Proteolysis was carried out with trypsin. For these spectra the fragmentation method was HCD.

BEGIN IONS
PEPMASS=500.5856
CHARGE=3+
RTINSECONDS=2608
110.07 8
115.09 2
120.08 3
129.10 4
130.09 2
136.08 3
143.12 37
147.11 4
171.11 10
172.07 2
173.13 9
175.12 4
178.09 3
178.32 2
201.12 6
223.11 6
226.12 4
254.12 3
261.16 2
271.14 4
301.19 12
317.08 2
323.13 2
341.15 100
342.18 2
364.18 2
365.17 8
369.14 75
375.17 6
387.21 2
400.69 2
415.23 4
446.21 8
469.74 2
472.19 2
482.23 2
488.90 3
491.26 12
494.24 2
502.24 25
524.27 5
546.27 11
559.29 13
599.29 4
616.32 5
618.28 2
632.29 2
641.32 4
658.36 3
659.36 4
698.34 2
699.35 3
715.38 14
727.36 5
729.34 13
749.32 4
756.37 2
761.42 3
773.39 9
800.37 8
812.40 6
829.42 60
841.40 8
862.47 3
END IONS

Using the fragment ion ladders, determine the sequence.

Precursor record: m/z 500.5856 | charge 3+ | neutral mass 1498.735 Da.

y ladder, read from the C-terminal end, beginning with water plus a proton (19.018):
y1 147.11: +128.09 = K
y3 301.19: +154.08 = maybe G + P; order not shown
y4 415.23: +114.04 = N
y5 546.27: +131.04 = M
y6 659.36: +113.09 = L/I
y7 773.39: +114.03 = N
What is left from the last y ion to MH+: 726.35 = a gap (residues unknown)

In the b series, reading runs from the N-terminus and begins at a proton (1.007):
b? 387.21: +386.20 = a gap (residues unknown)
b? 502.24: +115.03 = D
b? 599.29: +97.05 = P
b? 727.36: +128.07 = Q
b? 841.40: +114.04 = N

From these steps alone: <gap 386.20>DPQNLMN<gap 154.08>K. Mass does not tell L from I, so L stands for either.

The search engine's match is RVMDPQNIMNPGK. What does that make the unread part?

386.20: RVM, 386.210 by calculation
154.08: PG, 154.074 by calculation
Its calculated mass is 1498.738 Da, and the precursor gives 1498.735.

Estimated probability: 99%
Peak annotations:
147.11,y1
301.19,y3
415.23,y4
546.27,y5
659.36,y6
773.39,y7
387.21,b3
502.24,b4
599.29,b5
727.36,b6
364.18,b6++
841.40,b7
129.10,y1-H2O
130.09,y1-NH3
756.37,y7-NH3
120.08,b2-NH3++